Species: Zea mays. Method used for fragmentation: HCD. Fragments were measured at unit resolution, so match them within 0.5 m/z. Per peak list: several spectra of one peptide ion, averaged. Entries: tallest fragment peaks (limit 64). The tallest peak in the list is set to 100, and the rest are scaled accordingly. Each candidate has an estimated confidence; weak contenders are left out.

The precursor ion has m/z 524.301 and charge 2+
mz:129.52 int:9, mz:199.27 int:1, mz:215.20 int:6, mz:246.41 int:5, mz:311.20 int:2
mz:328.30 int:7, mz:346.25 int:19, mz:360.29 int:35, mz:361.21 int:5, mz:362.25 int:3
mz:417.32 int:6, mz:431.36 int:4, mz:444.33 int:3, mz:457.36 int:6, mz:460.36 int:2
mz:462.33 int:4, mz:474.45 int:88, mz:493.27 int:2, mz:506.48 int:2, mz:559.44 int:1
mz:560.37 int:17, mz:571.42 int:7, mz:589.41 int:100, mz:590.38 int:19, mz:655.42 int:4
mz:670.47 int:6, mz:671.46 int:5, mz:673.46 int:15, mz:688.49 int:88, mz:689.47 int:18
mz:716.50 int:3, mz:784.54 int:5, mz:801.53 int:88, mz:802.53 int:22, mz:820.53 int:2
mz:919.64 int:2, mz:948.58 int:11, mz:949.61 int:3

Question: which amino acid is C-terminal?
K, that is, lysine.

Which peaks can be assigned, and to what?
mz,ion
417.32,y4
474.45,y5 +G
589.41,y6 +D
688.49,y7 +V
801.53,y8 +L
948.58,y9 +F
457.36,y5-17
571.42,y6-18
784.54,y8-17
431.36,a4
360.29,y3 or b3
590.38,y6+i
689.47,y7+i
802.53,y8+i
949.61,y9+i

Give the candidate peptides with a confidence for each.
VFLVDGGGRK - 99%

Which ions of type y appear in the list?
y4, y5, y6, y7, y8 and y9.

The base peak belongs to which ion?
For m/z 589.41, the assignment is y6: the last 6 residues (DGGGRK), charge 1+.

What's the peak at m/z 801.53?
Ion: y8. m/z: 801.53. Corresponds to the last 8 residues (LVDGGGRK), charge 1+.